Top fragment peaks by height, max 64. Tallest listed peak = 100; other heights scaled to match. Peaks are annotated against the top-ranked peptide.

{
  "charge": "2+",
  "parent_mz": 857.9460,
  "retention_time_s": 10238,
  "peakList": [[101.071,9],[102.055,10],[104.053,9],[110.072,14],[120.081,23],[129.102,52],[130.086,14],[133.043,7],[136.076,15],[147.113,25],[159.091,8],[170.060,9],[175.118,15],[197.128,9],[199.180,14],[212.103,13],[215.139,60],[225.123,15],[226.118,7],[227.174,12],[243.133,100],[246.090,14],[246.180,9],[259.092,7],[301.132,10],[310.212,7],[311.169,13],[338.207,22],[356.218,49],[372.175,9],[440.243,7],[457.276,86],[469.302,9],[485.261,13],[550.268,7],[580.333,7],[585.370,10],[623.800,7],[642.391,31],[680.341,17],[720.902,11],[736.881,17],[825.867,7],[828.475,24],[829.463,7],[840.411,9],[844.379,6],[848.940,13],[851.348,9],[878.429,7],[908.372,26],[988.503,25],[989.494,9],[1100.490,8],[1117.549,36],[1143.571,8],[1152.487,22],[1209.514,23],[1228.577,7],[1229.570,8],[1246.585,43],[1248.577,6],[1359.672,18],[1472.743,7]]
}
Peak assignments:
b2: 243.13
y4: 457.28
a2: 215.14
y1-H2O: 129.10
b3: 356.22
y10: 1246.59
y9: 1117.55
y6: 642.39
y1: 147.11
y8: 988.50
y7: 828.48
b3-H2O: 338.21
y11: 1359.67
y11(2+): 680.34
y12(2+): 736.88
b2-H2O: 225.12
y1-NH3: 130.09
internal-LL-CO: 199.18
internal-LLEE: 485.26
p-H2O(2+): 848.94
internal-PNV: 311.17
internal-PN: 212.10
internal-LL: 227.17
a1: 102.06
y5: 585.37
b4: 469.30
internal-LEE: 372.18
y2: 246.18
imm W: 159.09
y10-NH3: 1229.57
y9-H2O(2+): 550.27
y12: 1472.74
y10(2+): 623.80
imm C(cam): 133.04
internal-EE: 259.09
b5-H2O: 580.33
y10-H2O: 1228.58
Sequences that fit:
1. ELLLEEC[+57.0215]WGKPNVK (confidence 0.99)
Molecular formula: C77H123N19O23S; Calculated monoisotopic mass: 1713.8760 Da; Mass error: +0.8 ppm; Share of listed intensity explained: 73%; Bonds covered: 11 of 13; Protein match: Protein WFDC11 (WFDC11, Q8NEX6); Taxon: Homo sapiens; Order not fixed by the main ion series: E1-L2, P11-N12

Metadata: Sample origin: Homo sapiens. Recorded for this sample: material: ejaculated spermatozoa. Proteolysis: trypsin. Acquired with HCD fragmentation.